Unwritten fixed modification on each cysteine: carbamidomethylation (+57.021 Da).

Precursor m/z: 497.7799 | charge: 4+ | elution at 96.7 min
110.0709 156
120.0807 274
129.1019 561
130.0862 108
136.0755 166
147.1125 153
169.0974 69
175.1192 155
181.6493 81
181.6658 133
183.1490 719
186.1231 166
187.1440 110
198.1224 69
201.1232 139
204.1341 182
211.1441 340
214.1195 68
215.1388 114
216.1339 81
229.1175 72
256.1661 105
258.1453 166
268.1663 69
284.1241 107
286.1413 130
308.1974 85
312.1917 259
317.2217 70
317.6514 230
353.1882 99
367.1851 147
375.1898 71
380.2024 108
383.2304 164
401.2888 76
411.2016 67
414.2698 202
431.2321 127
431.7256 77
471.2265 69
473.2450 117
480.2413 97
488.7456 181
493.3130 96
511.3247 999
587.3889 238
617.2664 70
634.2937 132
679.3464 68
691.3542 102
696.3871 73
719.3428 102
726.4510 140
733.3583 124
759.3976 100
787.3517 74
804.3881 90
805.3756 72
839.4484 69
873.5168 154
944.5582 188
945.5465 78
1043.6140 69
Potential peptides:
  PLTPADVHNVAFSKPPIGK (0.99)
Calculated monoisotopic mass: 1987.0891 Da
Explained intensity: 63%
Bonds covered: 11 of 18
Protein match: Cell wall synthesis protein Wag31 (wag31, P9WMU1)
Residues: 2-20
Measured neutral mass: 1987.090 Da
Stretches of unproven order: P1-L2, P4-N9, S13-K14
Fragment annotation:
147.1125: y1 +K
204.1341: y2 +G
317.2217: y3 +I
414.2698: y4 +P
511.3247: y5 +P
256.1661: y5++
726.4510: y7 +SK
873.5168: y8 +F
944.5582: y9 +A
1043.6140: y10 +V
211.1441: b2 +PL
312.1917: b3 +T
473.2450: b9++
129.1019: y1-H2O
130.0862: y1-NH3
186.1231: y2-H2O
183.1490: a2
169.0974: internal-PA
187.1440: internal-LT-CO
198.1224: internal-SK-H2O
214.1195: internal-NV
215.1388: internal-LT
216.1339: internal-SK
268.1663: internal-PIG
284.1241: internal-PAD
286.1413: internal-ADV
308.1974: internal-PPI
383.2304: internal-LTPA
634.2937: internal-PADVHN
110.0709: immonium H
120.0807: immonium F

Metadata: The sample is from Mycobacterium tuberculosis H37Rv. The digest was prepared with trypsin. Mass spectrometer: Orbitrap Eclipse.